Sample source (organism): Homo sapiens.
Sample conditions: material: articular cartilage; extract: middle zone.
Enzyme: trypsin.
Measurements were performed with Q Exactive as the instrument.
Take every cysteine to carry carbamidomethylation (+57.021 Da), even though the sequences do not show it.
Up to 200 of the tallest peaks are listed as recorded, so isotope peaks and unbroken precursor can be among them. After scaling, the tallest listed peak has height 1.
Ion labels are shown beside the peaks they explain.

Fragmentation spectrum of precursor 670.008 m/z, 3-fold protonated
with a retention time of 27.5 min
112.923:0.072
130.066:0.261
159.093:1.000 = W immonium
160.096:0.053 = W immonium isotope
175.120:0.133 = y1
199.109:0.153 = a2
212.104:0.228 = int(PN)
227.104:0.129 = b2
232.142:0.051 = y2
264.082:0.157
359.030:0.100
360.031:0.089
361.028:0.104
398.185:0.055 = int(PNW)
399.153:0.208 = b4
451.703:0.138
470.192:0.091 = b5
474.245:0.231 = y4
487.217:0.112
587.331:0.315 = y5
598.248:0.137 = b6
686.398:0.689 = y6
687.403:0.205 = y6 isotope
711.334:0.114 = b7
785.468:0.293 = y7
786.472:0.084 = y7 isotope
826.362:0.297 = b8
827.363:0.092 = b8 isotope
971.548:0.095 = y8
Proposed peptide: PEGDAQIDPNWVVLNQGR
Reliability: 99%
Chemical formula: C87H134N26O29
Calculated mass: 2006.9810 Da
Cleavages seen: 13 of 17
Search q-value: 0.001
Protein's organism: Homo sapiens
Observed mass: 2007.002 Da
Order not fixed by the main ion series: P1-E2, G3-D4, P9-N10, N15-Q16